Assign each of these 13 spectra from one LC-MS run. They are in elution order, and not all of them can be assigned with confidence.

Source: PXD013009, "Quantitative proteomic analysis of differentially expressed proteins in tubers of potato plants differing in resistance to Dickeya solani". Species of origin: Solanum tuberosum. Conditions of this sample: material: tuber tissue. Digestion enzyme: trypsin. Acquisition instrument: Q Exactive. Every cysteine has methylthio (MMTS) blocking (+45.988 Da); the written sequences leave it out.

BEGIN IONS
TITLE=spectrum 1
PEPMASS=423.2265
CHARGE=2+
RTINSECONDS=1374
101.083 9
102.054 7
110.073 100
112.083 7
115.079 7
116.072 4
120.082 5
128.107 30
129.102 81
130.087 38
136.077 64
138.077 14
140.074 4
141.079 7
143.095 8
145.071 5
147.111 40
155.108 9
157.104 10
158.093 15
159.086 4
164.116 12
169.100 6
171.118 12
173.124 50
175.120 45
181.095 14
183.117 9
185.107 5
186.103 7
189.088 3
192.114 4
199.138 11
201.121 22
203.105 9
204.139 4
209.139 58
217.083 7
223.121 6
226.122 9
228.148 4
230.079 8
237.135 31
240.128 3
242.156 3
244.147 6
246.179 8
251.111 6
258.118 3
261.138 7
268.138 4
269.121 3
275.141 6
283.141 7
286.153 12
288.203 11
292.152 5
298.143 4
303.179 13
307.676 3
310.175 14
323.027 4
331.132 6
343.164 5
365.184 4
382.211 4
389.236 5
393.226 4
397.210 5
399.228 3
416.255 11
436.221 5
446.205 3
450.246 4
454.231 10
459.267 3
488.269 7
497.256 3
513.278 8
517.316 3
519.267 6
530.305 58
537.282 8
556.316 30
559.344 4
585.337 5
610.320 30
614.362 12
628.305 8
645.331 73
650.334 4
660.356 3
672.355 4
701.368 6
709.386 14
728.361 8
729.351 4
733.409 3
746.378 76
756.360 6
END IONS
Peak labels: 175.120 is y1 | 303.179 is y2 | 416.255 is y3 | 530.305 is y4 | 645.331 is y5 | 746.378 is y6 | 201.121 is b2 | 158.093 is y1-NH3 | 286.153 is y2-NH3 | 399.228 is y3-NH3 | 513.278 is y4-NH3 | 628.305 is y5-NH3 | 728.361 is y6-H2O | 729.351 is y6-NH3 | 365.184 is y6-NH3++ | 298.143 is b3-H2O
Sequence: VTDNLQR
ID confidence: confident
Calculated mass: 844.4403 Da

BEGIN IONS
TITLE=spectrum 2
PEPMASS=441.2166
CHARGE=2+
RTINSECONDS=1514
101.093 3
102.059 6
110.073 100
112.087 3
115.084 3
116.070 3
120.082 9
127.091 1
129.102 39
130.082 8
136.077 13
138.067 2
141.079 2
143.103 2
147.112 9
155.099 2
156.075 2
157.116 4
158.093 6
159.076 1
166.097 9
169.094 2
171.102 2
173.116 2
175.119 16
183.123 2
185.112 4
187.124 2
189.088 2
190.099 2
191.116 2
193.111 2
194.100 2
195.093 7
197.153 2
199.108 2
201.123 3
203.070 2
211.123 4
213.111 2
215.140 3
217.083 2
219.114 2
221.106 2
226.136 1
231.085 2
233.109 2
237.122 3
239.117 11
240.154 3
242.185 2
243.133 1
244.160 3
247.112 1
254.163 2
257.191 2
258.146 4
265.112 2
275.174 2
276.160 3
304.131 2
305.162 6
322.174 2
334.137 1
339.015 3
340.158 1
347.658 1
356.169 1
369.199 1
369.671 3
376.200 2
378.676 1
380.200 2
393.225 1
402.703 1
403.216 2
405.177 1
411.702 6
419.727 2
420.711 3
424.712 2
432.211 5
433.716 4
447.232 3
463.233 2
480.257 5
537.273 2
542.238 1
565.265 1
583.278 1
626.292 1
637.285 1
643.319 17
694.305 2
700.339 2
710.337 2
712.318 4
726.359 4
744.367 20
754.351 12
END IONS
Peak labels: 175.119 is y1 | 393.225 is y3 | 480.257 is y4 | 643.319 is y5 | 744.367 is y6 | 239.117 is b2 | 158.093 is y1-NH3 | 305.162 is y2-NH3 | 376.200 is y3-NH3 | 463.233 is y4-NH3 | 626.292 is y5-NH3 | 726.359 is y6-H2O | 221.106 is b2-H2O | 542.238 is b5-H2O | 432.211 is parent-H2O++ | 159.076 is internal SA | 219.114 is internal AF | 110.073 is imm H | 112.087 is imm R-NH3 | 120.082 is imm F | 136.077 is imm Y
Sequence: HTYSAFR
ID confidence: fairly confident
Calculated mass: 880.4192 Da

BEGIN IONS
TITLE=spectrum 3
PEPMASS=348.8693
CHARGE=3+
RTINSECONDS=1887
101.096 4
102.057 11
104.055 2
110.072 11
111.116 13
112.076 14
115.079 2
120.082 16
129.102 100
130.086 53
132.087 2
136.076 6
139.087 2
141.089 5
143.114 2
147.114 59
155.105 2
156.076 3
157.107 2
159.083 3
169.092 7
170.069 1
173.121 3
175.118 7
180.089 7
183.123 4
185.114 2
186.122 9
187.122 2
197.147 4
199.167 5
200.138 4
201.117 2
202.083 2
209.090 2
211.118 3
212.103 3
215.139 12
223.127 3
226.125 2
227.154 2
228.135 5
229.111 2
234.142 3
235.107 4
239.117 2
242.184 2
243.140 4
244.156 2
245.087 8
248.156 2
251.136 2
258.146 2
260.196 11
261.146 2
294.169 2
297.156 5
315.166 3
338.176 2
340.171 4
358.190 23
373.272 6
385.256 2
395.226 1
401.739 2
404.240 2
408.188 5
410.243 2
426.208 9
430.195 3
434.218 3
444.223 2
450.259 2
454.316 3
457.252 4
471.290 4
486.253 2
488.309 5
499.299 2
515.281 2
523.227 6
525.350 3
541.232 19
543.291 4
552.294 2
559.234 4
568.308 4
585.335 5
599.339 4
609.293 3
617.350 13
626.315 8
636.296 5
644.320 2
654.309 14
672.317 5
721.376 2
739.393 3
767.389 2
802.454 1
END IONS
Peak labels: 147.114 is y1 | 260.196 is y2 | 488.309 is y4 | 617.350 is y5 | 802.454 is y7 | 401.739 is y7++ | 672.317 is b6 | 129.102 is y1-H2O | 130.086 is y1-NH3 | 242.184 is y2-H2O | 471.290 is y4-NH3 | 599.339 is y5-H2O | 457.252 is y8-H2O++ | 410.243 is b4-H2O | 654.309 is b6-H2O | 767.389 is b7-H2O | 215.139 is a2 | 644.320 is a6 | 297.156 is internal EGK-H2O | 315.166 is internal EGK | 430.195 is internal GKED | 486.253 is internal KEDL
Sequence: IEGKEDLIK
ID confidence: fairly confident
Calculated mass: 1043.5863 Da

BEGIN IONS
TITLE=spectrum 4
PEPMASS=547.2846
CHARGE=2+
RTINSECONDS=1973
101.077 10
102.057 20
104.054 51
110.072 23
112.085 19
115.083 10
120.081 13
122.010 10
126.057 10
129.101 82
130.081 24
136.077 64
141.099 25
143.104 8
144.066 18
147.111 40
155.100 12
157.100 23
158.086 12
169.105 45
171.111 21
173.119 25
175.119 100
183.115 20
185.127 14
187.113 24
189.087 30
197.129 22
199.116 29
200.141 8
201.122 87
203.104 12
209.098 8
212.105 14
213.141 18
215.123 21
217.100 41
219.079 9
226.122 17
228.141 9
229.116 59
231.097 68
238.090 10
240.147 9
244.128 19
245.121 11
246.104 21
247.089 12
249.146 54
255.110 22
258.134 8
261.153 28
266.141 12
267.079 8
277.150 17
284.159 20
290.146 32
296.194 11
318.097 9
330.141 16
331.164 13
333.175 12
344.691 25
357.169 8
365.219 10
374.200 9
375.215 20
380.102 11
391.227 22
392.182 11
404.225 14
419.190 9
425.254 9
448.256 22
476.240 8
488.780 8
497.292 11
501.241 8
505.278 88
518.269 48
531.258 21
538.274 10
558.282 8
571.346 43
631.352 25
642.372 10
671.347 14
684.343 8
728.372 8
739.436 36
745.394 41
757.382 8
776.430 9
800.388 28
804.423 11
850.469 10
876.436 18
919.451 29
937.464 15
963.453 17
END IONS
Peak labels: 175.119 is y1 | 290.146 is y2 | 419.190 is y3 | 344.691 is y5++ | 804.423 is b6 | 919.451 is b7 | 671.347 is y5-NH3 | 800.388 is y6-NH3 | 963.453 is y7-NH3 | 776.430 is a6 | 538.274 is parent-H2O++ | 102.057 is imm E | 136.077 is imm Y
Sequence: LYELREDR
ID confidence: fairly confident
Calculated mass: 1092.5564 Da

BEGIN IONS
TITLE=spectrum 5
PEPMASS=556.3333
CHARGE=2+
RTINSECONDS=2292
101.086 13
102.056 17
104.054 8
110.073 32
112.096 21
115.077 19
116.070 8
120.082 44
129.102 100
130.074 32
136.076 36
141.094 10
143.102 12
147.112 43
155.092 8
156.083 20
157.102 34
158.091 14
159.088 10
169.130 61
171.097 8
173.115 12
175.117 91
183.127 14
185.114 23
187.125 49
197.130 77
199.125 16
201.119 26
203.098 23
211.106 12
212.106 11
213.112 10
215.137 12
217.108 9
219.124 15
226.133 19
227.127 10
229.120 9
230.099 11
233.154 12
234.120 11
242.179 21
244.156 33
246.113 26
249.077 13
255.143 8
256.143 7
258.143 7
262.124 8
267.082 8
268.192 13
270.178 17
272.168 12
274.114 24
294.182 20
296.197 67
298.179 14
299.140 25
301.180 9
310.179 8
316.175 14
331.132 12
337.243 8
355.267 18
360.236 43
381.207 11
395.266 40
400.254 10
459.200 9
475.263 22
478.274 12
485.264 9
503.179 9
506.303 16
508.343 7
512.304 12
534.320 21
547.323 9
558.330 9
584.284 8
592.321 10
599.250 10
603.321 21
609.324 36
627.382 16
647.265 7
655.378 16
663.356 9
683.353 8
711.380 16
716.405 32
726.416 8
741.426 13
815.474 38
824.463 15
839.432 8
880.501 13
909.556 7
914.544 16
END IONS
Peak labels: 175.117 is y1 | 627.382 is y5 | 741.426 is y6 | 215.137 is b2 | 711.380 is b6 | 824.463 is b7 | 158.091 is y1-NH3 | 880.501 is y7-NH3 | 197.130 is b2-H2O | 547.323 is parent-H2O++ | 102.056 is imm E
Sequence: TIRNPELIR
ID confidence: tentative
Could also be: TLRNPELIR - doubtful

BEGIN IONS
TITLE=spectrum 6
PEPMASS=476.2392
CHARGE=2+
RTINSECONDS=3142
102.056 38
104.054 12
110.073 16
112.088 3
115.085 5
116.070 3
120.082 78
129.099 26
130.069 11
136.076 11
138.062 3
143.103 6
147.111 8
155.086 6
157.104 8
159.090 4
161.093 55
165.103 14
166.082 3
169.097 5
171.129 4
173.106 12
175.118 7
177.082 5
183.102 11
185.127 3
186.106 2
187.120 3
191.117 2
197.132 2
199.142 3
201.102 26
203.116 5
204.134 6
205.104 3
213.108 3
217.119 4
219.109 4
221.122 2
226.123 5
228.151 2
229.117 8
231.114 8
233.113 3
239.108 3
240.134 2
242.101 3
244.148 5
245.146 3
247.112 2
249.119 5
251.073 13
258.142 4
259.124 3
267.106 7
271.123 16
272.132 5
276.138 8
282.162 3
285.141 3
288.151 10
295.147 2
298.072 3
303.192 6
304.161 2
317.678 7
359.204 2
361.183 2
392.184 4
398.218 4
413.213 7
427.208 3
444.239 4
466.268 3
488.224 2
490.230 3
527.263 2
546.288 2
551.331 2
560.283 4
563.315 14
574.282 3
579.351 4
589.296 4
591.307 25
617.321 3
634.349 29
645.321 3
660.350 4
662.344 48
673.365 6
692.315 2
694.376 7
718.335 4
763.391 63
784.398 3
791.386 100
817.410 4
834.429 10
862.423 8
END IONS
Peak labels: 161.093 is y2 | 288.151 is b2 | 444.239 is b4 | 591.307 is b5 | 662.344 is b6 | 791.386 is b7 | 862.423 is b8 | 490.230 is y5-H2O | 271.123 is b2-NH3 | 427.208 is b4-NH3 | 574.282 is b5-NH3 | 645.321 is b6-NH3 | 563.315 is a5 | 634.349 is a6 | 763.391 is a7 | 834.429 is a8 | 102.056 is imm E | 104.054 is imm M | 112.088 is imm R-NH3 | 120.082 is imm F
Sequence: MRVGFAEAA
ID confidence: fairly confident
Calculated mass: 950.4644 Da

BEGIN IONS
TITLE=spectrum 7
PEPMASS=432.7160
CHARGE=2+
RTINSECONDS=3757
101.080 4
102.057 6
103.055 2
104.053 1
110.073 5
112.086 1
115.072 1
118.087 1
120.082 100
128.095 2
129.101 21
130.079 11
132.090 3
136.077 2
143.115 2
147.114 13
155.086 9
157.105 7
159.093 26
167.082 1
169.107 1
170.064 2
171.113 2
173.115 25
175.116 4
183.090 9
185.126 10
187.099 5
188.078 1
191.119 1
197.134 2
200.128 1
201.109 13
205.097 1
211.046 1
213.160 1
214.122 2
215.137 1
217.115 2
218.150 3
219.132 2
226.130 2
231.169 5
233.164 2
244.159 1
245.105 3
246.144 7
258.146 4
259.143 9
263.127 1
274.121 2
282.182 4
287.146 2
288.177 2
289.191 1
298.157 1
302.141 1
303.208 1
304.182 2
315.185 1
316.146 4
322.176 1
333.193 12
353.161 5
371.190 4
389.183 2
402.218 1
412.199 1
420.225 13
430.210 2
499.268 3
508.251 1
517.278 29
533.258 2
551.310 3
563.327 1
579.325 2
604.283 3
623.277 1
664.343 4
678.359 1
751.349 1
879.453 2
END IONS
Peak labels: 147.114 is y1 | 333.193 is y2 | 420.225 is y3 | 517.278 is y4 | 259.143 is y4++ | 664.343 is y5 | 129.101 is y1-H2O | 315.185 is y2-H2O | 402.218 is y3-H2O | 499.268 is y4-H2O | 102.057 is a1 | 274.121 is internal SW | 120.082 is imm F | 159.093 is imm W
Sequence: EAFPSWK
ID confidence: leaning

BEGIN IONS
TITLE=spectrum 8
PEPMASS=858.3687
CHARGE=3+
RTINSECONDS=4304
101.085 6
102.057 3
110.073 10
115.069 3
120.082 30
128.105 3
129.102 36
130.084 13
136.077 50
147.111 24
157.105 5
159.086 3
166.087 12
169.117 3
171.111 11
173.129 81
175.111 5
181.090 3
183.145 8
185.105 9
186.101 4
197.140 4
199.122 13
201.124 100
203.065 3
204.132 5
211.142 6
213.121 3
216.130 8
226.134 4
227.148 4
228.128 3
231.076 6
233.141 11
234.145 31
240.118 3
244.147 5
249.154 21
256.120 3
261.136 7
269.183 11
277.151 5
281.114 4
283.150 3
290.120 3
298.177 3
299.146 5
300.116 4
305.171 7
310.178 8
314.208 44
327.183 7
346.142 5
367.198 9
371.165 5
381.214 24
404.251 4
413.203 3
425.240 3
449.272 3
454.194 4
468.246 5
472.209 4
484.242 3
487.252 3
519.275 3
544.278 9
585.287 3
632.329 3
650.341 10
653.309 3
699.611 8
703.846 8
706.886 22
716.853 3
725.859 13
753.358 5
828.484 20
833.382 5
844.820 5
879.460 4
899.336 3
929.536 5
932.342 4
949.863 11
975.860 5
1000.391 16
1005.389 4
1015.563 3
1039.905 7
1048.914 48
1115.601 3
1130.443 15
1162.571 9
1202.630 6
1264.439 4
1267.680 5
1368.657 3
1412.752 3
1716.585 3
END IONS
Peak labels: 166.087 is y1 | 281.114 is y2 | 585.287 is b9++ | 1368.657 is b11 | 753.358 is b12++ | 653.309 is b5-NH3 | 102.057 is a1 | 110.073 is imm H | 120.082 is imm F
Sequence: ERQQQEQELAQHIAEEDDDDF
ID confidence: doubtful

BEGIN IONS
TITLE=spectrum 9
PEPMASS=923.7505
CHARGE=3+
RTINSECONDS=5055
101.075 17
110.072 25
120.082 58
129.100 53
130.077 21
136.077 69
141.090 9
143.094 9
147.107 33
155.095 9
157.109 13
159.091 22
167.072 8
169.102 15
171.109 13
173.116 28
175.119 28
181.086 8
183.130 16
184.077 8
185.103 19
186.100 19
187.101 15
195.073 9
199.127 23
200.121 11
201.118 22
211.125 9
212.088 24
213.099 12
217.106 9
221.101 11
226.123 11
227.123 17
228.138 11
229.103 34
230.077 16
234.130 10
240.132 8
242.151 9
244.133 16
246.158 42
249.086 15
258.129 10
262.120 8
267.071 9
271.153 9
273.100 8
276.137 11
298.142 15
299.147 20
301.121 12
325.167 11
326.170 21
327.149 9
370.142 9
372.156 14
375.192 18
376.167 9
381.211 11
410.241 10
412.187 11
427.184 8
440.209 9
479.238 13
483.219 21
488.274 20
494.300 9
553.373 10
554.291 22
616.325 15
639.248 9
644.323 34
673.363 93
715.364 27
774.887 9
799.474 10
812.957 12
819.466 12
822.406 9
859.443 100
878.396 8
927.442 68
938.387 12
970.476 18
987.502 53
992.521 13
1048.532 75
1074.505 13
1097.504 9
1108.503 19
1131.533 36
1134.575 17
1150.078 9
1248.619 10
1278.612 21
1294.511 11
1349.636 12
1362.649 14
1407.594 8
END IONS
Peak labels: 175.119 is y1 | 246.158 is y2 | 375.192 is y3 | 488.274 is y4 | 673.363 is y6 | 859.443 is y7 | 987.502 is y8 | 1134.575 is y9 | 1248.619 is y10 | 1362.649 is y11 | 1294.511 is b12 | 1407.594 is b13 | 157.109 is y1-H2O | 970.476 is y8-NH3 | 639.248 is b12-NH3++ | 110.072 is imm H | 120.082 is imm F | 136.077 is imm Y | 159.091 is imm W
Sequence: YGNNNSYGHDTAINNFQWGQLEAR
ID confidence: fairly confident
Calculated mass: 2768.2328 Da

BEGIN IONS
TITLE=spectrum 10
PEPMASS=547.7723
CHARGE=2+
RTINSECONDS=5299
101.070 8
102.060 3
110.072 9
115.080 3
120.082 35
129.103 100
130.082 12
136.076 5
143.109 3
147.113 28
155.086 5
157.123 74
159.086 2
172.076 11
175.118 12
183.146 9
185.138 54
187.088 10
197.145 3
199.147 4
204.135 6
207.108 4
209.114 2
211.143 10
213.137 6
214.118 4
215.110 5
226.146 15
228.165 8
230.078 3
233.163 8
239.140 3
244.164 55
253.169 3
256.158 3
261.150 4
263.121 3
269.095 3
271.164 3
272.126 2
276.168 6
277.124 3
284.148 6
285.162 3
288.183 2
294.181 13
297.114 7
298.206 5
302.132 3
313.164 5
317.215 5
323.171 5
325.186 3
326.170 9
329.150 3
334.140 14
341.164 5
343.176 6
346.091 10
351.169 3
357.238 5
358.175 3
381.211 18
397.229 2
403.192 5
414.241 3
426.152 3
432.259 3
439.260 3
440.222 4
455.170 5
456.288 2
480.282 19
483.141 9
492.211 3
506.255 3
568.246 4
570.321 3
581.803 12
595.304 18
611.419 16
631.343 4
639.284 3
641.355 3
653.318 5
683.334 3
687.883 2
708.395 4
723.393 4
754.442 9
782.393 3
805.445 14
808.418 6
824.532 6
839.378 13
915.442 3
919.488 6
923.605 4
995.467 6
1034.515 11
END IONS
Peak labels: 147.113 is y1 | 244.164 is y2 | 506.255 is y4 | 653.318 is y5 | 839.378 is y7 | 995.467 is y9 | 129.103 is a2 | 214.118 is internal GVG | 334.140 is internal GEF | 483.141 is internal GEFC | 120.082 is imm F
Sequence: VGVGEFCIPK
ID confidence: leaning

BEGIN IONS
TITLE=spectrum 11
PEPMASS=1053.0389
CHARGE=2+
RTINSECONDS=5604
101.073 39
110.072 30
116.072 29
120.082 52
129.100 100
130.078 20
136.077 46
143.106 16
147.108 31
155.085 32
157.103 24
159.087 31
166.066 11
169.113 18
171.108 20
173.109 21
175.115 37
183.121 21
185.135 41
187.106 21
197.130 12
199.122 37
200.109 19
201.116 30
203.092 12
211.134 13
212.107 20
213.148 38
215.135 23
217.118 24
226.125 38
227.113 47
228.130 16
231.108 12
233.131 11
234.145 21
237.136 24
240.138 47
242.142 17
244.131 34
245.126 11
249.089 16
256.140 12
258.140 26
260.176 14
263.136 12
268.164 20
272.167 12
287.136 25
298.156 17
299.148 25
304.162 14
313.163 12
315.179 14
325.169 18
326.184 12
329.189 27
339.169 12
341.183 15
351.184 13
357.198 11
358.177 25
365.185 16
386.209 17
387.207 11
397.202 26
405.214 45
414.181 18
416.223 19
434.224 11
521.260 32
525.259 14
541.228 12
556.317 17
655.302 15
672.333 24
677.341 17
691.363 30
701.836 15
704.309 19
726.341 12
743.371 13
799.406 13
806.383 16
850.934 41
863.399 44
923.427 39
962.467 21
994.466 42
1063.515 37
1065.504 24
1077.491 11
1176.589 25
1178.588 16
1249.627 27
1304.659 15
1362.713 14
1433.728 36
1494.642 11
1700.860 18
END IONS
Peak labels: 234.145 is y2 | 434.224 is y4 | 521.260 is y5 | 691.363 is y7 | 806.383 is y8 | 994.466 is y10 | 1065.504 is y11 | 1178.588 is y12 | 1249.627 is y13 | 1362.713 is y14 | 1433.728 is y15 | 287.136 is b3 | 358.177 is b4 | 672.333 is b7 | 743.371 is b8 | 217.118 is y2-NH3 | 541.228 is b6-H2O | 655.302 is b7-NH3 | 726.341 is b8-NH3
Sequence: SAQASNIAIALASTDGLSAESK
ID confidence: confident
Calculated mass: 2104.0648 Da

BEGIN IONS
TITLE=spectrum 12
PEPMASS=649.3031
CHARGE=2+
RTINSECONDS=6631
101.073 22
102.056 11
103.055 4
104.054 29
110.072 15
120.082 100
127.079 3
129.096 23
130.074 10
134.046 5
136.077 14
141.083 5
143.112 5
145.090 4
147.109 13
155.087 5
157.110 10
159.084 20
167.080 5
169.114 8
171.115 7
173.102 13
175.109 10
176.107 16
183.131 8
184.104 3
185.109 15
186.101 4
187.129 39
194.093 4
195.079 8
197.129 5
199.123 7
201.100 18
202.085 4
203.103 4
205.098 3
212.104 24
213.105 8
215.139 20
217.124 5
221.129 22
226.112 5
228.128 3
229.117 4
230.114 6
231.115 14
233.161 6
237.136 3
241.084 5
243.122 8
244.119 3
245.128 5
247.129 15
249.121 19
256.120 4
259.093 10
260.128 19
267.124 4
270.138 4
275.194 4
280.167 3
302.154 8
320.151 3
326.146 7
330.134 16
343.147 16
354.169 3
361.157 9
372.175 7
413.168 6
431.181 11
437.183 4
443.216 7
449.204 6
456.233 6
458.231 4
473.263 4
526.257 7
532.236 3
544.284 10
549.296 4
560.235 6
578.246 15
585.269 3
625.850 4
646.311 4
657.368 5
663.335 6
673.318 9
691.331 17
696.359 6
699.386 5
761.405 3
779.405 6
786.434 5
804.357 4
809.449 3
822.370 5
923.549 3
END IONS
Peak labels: 134.046 is y1 | 247.129 is y2 | 249.121 is b2 | 449.204 is b4 | 578.246 is b5 | 691.331 is b6 | 822.370 is b7 | 229.117 is y2-H2O | 231.115 is b2-H2O | 560.235 is b5-H2O | 673.318 is b6-H2O | 804.357 is b7-H2O | 221.129 is a2 | 663.335 is a6 | 354.169 is internal EEI-H2O | 361.157 is internal MQT | 372.175 is internal EEI | 431.181 is internal TAEE | 443.216 is internal AEEI | 102.056 is imm E | 104.054 is imm M | 120.082 is imm F
Sequence: FTAEEIMQTID
ID confidence: fairly confident
Calculated mass: 1296.5908 Da

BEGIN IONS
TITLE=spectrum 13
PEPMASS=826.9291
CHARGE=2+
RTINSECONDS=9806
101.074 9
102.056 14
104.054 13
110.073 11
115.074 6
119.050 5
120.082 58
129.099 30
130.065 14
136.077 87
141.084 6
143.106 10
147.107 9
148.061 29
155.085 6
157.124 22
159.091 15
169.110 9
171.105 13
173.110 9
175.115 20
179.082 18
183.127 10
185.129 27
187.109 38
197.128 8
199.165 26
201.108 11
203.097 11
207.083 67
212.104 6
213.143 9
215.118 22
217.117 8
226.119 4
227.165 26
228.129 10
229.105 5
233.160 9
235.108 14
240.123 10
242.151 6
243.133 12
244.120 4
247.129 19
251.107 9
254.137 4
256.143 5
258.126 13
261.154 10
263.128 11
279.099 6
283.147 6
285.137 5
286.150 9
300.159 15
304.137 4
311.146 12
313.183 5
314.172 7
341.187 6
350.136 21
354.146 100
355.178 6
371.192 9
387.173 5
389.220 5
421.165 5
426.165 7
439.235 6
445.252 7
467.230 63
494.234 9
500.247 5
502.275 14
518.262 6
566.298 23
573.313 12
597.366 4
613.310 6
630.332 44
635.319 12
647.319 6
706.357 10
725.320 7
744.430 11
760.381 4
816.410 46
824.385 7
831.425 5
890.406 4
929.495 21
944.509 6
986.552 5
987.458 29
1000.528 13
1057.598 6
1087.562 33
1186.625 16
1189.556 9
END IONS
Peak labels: 148.061 is y1 | 247.129 is y2 | 597.366 is b5 | 744.430 is b6 | 986.552 is b8 | 1057.598 is b9 | 102.056 is imm E | 120.082 is imm F | 136.077 is imm Y
Sequence: LIIEQFLEAYADVE
ID confidence: tentative